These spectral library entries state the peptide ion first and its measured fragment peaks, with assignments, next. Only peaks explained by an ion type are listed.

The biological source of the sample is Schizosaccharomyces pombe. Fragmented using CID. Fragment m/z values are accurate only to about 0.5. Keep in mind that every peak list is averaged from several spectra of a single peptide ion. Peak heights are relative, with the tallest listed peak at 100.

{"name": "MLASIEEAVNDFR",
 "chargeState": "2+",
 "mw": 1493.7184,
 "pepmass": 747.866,
 "peak_mz": [979.40, 551.40, 721.40, 650.40, 850.50, 322.20, 1173.50, 1250.60, 962.30, 1179.50, 1092.40, 437.20, 627.20, 1320.60, 633.30, 534.20, 626.10, 703.20],
 "height": [100, 59, 42, 40, 36, 30, 25, 24, 17, 16, 14, 14, 14, 13, 13, 12, 8, 6],
 "ann": ["y8", "y4", "y6", "y5", "y7", "y2", "b11", "y11", "y8-NH3", "y10", "y9", "y3", "b6-H2O", "b12", "y5-NH3", "y4-NH3", "y11++", "y6-H2O"]}
Conf.: 0.99